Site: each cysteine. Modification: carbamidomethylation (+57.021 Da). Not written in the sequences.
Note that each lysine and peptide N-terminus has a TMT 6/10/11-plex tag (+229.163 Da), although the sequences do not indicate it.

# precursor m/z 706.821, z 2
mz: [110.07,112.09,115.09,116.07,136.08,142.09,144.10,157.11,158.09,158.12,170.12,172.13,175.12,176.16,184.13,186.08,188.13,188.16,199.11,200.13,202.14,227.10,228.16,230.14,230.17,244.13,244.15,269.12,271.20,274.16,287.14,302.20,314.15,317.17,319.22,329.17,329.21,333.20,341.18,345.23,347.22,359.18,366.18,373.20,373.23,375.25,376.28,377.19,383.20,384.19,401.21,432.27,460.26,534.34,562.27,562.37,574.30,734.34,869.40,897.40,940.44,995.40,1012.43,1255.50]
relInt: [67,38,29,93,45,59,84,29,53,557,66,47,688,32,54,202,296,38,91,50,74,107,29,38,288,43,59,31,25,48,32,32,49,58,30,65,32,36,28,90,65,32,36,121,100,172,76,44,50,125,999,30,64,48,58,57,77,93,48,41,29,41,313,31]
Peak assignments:
  175.12 y1 +R
  401.21 y3 +PE
  373.23 b1 +E(me)
  460.26 b2 +S
  574.30 b3 +N
  734.34 b4 +C
  897.40 b5 +Y
  1012.43 b6 +D
  157.11 y1-H2O
  158.09 y1-NH3
  287.14 y2-NH3
  383.20 y3-H2O
  384.19 y3-NH3
  995.40 b6-NH3
  345.23 a1
  432.27 a2
  869.40 a5
  199.11 int(PE-CO)
  227.10 int(PE)
  112.09 imm. R-NH3
  136.08 imm. Y
  230.17 whole tag
Leading candidate: E(me)SNCYDPER
Certainty: 0.90
Elemental formula: C55[13C]4H90N15[15N]O22S | Calculated monoisotopic mass: 1411.6241 Da | Backbone bonds with an ion: 7 of 8 | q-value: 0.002 | Neutral mass: 1411.627 Da | Order not fixed by the main ion series: P7-E8

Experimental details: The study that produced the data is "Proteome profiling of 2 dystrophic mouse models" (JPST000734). Biological source: Mus musculus. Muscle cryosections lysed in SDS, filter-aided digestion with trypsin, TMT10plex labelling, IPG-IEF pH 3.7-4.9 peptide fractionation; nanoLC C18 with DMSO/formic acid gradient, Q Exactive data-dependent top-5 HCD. Sample details: strain: C57BL/6 background; material: tibialis anterior muscle; health: mixed: healthy and Duchenne muscular dystrophy models; multiplexed genotypes: wild type, mdx, mdx52 (3 mice each); fraction: IEF fraction 43. Proteolysis was carried out with trypsin. How were the spectra acquired? On Q Exactive, using HCD.